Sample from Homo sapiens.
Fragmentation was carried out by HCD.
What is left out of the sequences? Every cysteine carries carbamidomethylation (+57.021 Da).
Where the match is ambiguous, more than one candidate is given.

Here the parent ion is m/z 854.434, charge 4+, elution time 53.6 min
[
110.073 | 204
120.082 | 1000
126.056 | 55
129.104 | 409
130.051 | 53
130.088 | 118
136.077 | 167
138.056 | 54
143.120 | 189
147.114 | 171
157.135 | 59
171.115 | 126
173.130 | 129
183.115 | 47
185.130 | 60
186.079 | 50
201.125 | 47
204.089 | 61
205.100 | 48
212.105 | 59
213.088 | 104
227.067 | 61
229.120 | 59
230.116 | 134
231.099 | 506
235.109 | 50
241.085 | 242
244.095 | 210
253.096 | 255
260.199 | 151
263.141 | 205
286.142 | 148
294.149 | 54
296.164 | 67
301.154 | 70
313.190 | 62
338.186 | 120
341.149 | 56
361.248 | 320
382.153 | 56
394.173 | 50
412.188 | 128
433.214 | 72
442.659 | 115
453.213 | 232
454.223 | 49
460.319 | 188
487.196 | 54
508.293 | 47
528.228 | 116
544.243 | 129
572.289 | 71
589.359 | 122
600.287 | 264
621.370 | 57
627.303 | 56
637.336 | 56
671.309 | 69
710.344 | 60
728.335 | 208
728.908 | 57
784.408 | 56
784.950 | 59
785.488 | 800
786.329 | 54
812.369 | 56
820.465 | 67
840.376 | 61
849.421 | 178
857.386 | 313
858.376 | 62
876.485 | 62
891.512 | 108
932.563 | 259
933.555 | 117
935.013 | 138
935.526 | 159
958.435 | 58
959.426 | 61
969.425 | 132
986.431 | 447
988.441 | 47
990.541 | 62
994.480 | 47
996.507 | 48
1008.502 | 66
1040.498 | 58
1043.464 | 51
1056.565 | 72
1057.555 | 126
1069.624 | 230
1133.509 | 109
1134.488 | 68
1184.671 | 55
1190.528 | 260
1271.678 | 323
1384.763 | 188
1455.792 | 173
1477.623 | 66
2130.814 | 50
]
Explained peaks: 110.073 -> H immonium, 120.082 -> F immonium, 129.104 -> y1-H2O, 130.088 -> y1-NH3, 143.120 -> int GL-CO, 147.114 -> y1, 157.135 -> int AL-CO, 171.115 -> int GL, 173.130 -> a2, 183.115 -> b2-H2O, 185.130 -> int AL, 201.125 -> b2, 205.100 -> int FG, 212.105 -> int QT-H2O, 229.120 -> int LD, 230.116 -> int QT, 244.095 -> int DQ, 253.096 -> int HD, 260.199 -> y2, 286.142 -> int GLD, 301.154 -> int TQA, 313.190 -> int QAL, 338.186 -> b3, 361.248 -> y3, 433.214 -> int FGLD, 453.213 -> b4, 460.319 -> y4, 487.196 -> int SDHF, 528.228 -> int HDFQ, 572.289 -> a5, 589.359 -> y5, 600.287 -> b5, 710.344 -> b6-H2O, 728.335 -> b6, 784.950 -> y14^2, 785.488 -> y7, 820.465 -> y15^2, 857.386 -> b7, 932.563 -> y8, 935.013 -> y17^2, 958.435 -> a8, 986.431 -> b8, 990.541 -> y18-NH3^2, 1056.565 -> y19^2, 1069.624 -> y9, 1133.509 -> b9, 1190.528 -> b10, 1271.678 -> y11, 1384.763 -> y12, 1455.792 -> y13
Peptide: TVHDFQEEFGLDQTQALAISDHFPVEVTLK
Match probability: 99%
Modifications: none
Calculated mass: 3413.6780 Da
Backbone bonds with an ion: 24 of 29
Stretches of unproven order: T1-V2, D12-Q13, T14-Q15, S20-D21, P24-V25